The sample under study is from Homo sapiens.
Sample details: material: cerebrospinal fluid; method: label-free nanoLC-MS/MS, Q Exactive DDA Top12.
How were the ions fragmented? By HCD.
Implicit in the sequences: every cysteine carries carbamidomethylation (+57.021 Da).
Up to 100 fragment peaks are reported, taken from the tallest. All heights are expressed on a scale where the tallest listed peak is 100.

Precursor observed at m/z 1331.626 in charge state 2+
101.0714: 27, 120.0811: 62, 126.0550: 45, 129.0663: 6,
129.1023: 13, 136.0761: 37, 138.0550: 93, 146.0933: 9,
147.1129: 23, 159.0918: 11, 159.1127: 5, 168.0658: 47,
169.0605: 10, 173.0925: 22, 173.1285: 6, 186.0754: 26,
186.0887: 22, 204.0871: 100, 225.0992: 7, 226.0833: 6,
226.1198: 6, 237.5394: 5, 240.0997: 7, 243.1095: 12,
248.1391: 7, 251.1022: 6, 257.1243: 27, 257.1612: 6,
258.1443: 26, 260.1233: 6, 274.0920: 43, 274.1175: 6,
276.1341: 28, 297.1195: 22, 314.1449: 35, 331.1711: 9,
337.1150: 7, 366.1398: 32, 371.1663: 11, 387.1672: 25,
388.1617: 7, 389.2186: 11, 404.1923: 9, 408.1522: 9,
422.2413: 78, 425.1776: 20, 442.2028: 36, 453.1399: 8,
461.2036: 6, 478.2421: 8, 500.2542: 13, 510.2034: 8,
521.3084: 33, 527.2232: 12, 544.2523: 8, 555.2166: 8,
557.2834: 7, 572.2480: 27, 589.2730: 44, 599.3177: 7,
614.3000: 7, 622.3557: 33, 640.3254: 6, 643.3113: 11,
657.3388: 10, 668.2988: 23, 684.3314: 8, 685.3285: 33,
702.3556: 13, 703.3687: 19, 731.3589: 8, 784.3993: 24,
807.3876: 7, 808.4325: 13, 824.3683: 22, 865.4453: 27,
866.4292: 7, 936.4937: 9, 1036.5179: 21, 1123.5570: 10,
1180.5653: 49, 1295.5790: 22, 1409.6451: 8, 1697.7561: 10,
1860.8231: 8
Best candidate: ANQQFLVYCEIDGSGNGWTVFQK as its M+1 isotope (confidence 90%)
Formula: C119H173N31O37S
Explained intensity: 53%
Bonds covered: 16 of 22
From protein: Fibrinogen gamma chain (FGG, P02679)
Taxon: Homo sapiens
Observed mass: 2661.237 Da (M+1 peak)
Annotation: 147.1129 is y1 | 422.2413 is y3 | 521.3084 is y4 | 622.3557 is y5 | 808.4325 is y6 | 865.4453 is y7 | 1036.5179 is y9 | 1123.5570 is y10 | 1180.5653 is y11 | 1697.7561 is y15 | 1860.8231 is y16 | 186.0887 is b2 | 314.1449 is b3 | 442.2028 is b4 | 589.2730 is b5 | 702.3556 is b6 | 129.1023 is y1-H2O | 257.1612 is y2-H2O | 258.1443 is y2-NH3 | 169.0605 is b2-NH3 | 297.1195 is b3-NH3 | 425.1776 is b4-NH3 | 572.2480 is b5-NH3 | 685.3285 is b6-NH3 | 784.3993 is b7-NH3 | 243.1095 is NQ internal | 248.1391 is QF-CO internal | 257.1243 is QQ internal | 276.1341 is QF internal | 371.1663 is NQQ internal | 389.2186 is QFL internal | 404.1923 is QQF internal | 453.1399 is YCE internal | 101.0714 is immonium Q | 120.0811 is immonium F | 136.0761 is immonium Y | 159.0918 is immonium W